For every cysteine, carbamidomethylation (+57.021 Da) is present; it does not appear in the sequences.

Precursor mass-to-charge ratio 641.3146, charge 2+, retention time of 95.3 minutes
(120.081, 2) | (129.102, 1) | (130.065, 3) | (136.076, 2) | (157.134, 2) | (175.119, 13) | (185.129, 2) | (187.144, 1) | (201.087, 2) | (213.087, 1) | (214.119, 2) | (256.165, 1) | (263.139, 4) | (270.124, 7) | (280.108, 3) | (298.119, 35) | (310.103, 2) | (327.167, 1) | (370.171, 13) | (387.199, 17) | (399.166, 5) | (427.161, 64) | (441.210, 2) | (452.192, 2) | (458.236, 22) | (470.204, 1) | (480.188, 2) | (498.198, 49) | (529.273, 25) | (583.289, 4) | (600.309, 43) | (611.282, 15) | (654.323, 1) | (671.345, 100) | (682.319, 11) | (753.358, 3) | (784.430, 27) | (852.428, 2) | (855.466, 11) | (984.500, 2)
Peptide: (pyro)-QWEAIAAAAPDR
Chance of being right: 99%
Competing matches: none found
Formula: C57H84N16O18 | Precursor mass error: -0.2 ppm | Bonds covered: 9 of 11
Assignments:
int. AI-CO: 157.13
y1+: 175.12
int. AI: 185.13
int. EA: 201.09
int. PD: 213.09
int. AAA: 214.12
int. AIA: 256.17
a2+: 270.12
b2-H2O+: 280.11
b2+: 298.12
y3-NH3+: 370.17
y3+: 387.20
a3+: 399.17
b3+: 427.16
y4-NH3+: 441.21
y4+: 458.24
a4+: 470.20
b4-H2O+: 480.19
b4+: 498.20
y5+: 529.27
y6-NH3+: 583.29
y6+: 600.31
b5+: 611.28
y7-NH3+: 654.32
y7+: 671.35
b6+: 682.32
b7+: 753.36
y8+: 784.43
y9+: 855.47

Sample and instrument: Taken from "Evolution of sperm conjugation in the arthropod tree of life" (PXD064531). Sample conditions: organism: Cuerna striata; material: spermatostyles (pooled from several males); extract: SDS-PAGE gel slice, in-gel tryptic digest; fraction: gel slice 3. Digested with trypsin. Spectra were acquired on Orbitrap Fusion Lumos.